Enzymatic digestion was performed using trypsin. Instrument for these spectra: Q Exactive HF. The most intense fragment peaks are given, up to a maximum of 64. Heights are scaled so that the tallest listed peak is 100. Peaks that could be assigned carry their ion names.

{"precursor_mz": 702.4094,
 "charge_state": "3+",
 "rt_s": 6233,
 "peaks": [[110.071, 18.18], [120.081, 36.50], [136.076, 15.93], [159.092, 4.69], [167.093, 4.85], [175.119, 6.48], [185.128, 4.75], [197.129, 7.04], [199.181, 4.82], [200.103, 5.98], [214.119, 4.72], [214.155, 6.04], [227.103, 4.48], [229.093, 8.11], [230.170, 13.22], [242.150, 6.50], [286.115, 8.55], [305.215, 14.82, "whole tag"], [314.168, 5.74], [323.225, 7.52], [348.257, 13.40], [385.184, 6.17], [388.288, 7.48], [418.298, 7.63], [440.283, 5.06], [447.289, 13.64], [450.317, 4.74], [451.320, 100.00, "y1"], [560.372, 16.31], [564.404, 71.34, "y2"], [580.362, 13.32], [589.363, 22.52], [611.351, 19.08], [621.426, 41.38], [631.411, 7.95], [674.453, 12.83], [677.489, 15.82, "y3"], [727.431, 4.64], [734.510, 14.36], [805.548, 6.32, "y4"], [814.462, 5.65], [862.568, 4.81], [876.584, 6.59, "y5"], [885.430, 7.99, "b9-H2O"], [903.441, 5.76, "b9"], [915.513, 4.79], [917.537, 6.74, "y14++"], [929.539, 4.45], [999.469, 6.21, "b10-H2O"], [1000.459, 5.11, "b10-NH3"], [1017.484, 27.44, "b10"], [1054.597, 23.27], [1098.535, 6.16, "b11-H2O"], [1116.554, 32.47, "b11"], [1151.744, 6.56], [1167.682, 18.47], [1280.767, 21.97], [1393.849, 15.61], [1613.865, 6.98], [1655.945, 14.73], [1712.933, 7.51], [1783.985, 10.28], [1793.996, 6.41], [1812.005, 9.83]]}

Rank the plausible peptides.
1. TGLSSEQTVNVLAQILK[+304.2071] [0.99]

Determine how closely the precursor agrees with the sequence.
The error is 0.0 ppm relative to the theoretical m/z of 702.4094.

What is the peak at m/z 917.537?
Assignment for m/z 917.537: y14++, i.e. the last 14 residues (SSEQTVNVLAQILK), charge 2+.